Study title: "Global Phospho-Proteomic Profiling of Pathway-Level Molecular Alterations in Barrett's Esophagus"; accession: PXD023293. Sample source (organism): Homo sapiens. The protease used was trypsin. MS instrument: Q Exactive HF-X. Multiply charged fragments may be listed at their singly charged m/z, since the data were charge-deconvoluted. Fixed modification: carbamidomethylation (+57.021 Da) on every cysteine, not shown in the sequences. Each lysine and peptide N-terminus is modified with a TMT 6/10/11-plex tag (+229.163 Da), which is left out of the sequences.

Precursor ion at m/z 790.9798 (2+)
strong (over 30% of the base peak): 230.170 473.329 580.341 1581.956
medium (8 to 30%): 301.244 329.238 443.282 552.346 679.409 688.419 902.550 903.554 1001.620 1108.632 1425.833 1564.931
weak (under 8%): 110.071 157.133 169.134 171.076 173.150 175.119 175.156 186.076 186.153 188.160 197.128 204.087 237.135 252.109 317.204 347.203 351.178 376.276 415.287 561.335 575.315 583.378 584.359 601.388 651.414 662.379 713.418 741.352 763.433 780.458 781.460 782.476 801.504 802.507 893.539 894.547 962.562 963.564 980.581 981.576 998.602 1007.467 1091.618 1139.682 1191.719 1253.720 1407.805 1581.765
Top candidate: VNHVTLSQPK
Assignment confidence: 99%
Modifications: only the fixed ones
Formula: C65[13C]8H123N17[15N]2O19
Precursor error: -0.1 ppm
Cleavages seen: 9 of 9
Protein match: Beta-2-microglobulin (B2M, P61769)
Residues: 102-111
Measured neutral mass: 1579.945 Da
Residues the ladder does not order: none
Ions assigned:
y1	376.28
y2	473.33
y3	601.39
y4	688.42
y5	801.50
y6	902.55
y7	1001.62
b1	329.24
b2	443.28
b3	580.34
b4	679.41
b5	780.46
b6	893.54
b7	980.58
b8	1108.63
y3-H2O	583.38
y3-NH3	584.36
y8-NH3++	561.34
b4-NH3	662.38
b5-NH3	763.43
b7-H2O	962.56
a1	301.24
a2	415.29
a3	552.35
a4	651.41
internal-HV	237.14
internal-NH	252.11
internal-NHV	351.18
imm H	110.07
whole tag	230.17
b5 13C	781.46